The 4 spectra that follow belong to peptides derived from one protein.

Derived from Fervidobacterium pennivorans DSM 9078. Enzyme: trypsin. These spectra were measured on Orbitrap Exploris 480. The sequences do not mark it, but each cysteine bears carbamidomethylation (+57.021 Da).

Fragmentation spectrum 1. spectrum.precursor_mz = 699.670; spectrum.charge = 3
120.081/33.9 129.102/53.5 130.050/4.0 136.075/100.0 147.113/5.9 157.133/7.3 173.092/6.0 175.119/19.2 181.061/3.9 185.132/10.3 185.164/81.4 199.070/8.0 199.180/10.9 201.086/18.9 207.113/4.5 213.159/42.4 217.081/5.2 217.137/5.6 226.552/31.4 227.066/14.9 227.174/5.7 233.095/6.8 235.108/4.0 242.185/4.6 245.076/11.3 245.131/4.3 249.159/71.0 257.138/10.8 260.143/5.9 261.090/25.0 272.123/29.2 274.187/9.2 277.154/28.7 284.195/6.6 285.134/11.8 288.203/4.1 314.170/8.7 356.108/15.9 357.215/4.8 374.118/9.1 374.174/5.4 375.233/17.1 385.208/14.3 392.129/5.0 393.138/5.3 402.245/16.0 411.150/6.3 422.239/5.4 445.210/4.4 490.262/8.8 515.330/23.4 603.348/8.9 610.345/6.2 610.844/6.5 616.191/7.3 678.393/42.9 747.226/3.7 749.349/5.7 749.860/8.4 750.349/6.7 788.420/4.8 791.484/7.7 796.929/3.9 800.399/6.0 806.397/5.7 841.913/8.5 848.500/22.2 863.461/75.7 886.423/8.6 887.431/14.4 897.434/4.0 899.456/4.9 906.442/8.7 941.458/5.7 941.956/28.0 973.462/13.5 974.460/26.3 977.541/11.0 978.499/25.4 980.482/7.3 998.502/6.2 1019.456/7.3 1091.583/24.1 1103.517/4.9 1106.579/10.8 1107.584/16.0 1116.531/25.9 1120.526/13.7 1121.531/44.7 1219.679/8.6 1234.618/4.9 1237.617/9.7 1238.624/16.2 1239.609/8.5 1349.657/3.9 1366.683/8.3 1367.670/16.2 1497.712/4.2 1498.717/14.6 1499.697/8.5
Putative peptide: EDEMEMLKNEGLYINIR
Conf.: near certain
Peak identities: y1 at 175.119; y2 at 288.203; y3 at 402.245; y4 at 515.330; y5 at 678.393; y6 at 791.484; y7 at 848.500; y8 at 977.541; y9 at 1091.583; y10 at 1219.679; y10++ at 610.345; y13++ at 796.929; b2 at 245.076; b3 at 374.118; y13-NH3++ at 788.420; b2-H2O at 227.066; b3-H2O at 356.108; b5-H2O at 616.191; b6-H2O at 747.226; a2 at 217.081; EML internal at 374.174; MEM internal at 392.129; imm Y at 136.075; y10++ M+1 at 610.844

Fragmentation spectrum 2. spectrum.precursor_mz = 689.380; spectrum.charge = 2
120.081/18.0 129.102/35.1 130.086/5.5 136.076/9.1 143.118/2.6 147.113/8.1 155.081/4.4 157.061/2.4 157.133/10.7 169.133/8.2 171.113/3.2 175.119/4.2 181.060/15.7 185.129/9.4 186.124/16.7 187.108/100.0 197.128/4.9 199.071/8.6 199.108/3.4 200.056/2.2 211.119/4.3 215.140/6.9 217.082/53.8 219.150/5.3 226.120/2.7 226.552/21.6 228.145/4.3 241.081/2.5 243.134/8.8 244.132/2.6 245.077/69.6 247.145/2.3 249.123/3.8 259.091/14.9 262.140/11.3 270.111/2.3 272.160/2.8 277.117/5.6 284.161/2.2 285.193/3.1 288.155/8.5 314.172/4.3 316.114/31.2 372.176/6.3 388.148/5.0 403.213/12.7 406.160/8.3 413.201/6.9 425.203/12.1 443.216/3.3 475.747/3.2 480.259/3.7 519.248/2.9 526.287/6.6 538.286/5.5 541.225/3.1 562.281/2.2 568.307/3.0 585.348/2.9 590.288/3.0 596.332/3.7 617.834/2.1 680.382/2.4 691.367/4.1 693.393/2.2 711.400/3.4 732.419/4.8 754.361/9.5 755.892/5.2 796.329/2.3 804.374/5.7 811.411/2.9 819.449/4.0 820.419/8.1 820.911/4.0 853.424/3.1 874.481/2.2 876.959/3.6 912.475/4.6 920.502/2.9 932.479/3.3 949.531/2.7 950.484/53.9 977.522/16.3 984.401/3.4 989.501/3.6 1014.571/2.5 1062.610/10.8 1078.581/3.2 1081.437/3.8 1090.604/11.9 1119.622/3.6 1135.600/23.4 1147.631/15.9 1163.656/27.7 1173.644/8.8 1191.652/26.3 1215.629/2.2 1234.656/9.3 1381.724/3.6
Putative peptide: ARPFLFSTGLTPA
Conf.: near certain
Peak identities: y2 at 187.108; y3 at 288.155; b2 at 228.145; b5 at 585.348; b6 at 732.419; b7 at 819.449; b8 at 920.502; b9 at 977.522; b10 at 1090.604; b11 at 1191.652; b11++ at 596.332; b2-NH3 at 211.119; b9-H2O++ at 480.259; b11-H2O at 1173.644; a9 at 949.531; a10 at 1062.610; a11 at 1163.656; TGL internal at 272.160; imm F at 120.081

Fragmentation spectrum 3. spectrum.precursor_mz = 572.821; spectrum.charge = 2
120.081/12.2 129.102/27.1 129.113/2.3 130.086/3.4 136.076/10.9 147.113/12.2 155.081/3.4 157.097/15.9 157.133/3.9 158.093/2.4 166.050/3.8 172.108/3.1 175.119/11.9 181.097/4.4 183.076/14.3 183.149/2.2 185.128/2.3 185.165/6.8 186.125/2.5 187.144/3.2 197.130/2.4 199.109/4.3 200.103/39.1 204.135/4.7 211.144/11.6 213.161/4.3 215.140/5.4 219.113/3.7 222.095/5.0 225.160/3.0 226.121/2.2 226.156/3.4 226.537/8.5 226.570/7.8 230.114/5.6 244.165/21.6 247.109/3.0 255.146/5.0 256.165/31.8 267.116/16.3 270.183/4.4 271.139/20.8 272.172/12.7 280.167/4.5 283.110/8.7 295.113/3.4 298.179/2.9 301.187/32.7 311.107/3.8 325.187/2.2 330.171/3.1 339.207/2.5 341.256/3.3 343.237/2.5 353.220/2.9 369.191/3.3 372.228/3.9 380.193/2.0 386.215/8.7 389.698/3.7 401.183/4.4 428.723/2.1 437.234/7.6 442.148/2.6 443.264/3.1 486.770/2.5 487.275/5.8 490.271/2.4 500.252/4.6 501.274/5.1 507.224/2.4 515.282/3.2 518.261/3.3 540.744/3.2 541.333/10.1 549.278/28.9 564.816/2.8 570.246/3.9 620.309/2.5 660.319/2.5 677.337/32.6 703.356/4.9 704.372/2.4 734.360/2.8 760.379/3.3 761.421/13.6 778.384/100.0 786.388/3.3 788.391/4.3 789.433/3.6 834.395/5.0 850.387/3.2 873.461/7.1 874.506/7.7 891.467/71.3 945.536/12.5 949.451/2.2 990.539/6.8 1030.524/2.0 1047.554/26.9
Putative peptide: AQAIGYPTVPK
Conf.: near certain
Peak identities: y1 at 147.113; y2 at 244.165; y3 at 343.237; y5 at 541.333; y7 at 761.421; y8 at 874.506; y9 at 945.536; b2 at 200.103; b3 at 271.139; y1-H2O at 129.102; y1-NH3 at 130.086; y2-H2O at 226.156; b2-NH3 at 183.076; a2 at 172.108; imm Y at 136.076

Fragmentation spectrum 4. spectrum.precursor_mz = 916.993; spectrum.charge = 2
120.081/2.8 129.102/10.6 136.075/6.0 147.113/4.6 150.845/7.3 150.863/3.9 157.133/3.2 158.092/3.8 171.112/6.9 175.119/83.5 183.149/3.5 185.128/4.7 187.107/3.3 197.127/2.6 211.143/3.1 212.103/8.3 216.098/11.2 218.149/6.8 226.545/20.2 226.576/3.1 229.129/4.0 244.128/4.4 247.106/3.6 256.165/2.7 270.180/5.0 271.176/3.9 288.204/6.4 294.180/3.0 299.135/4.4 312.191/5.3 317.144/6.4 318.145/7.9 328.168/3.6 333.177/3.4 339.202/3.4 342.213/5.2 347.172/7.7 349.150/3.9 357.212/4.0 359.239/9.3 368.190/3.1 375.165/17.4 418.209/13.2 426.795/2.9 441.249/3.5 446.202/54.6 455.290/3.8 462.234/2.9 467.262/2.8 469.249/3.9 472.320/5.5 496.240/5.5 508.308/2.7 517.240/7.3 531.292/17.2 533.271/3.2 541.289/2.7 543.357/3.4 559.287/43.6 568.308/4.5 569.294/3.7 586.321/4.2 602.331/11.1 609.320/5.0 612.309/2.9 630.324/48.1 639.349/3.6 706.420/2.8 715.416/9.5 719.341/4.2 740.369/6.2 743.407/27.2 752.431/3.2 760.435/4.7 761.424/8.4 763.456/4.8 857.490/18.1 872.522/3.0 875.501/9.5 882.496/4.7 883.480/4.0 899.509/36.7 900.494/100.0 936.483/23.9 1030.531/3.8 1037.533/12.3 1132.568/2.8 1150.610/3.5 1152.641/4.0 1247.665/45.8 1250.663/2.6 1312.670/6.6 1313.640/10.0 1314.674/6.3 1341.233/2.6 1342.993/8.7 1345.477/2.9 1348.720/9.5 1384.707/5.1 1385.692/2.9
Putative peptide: LGVSQTPITPVMLYDAK
Conf.: near certain
Peak identities: y1 at 147.113; y2 at 218.149; y3 at 333.177; y4 at 496.240; y5 at 609.320; y6 at 740.369; y8 at 936.483; y9 at 1037.533; y10 at 1150.610; y11 at 1247.665; y12 at 1348.720; b2 at 171.112; b3 at 270.180; b4 at 357.212; b6 at 586.321; y1-H2O at 129.102; b4-H2O at 339.202; b5-H2O at 467.262; b6-H2O at 568.308; b6-NH3 at 569.294; imm Y at 136.075

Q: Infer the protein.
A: 8-amino-7-ketopelargonate synthase (Ferpe_1636, H9UDV1).

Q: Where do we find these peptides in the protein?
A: EDEMEMLKNEGLYINIR (8-24), ARPFLFSTGLTPA (266-278), LGVSQTPITPVMLYDAK (318-334), AQAIGYPTVPK (350-360).

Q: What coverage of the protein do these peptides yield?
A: 15% coverage, from 58 of 395 residues.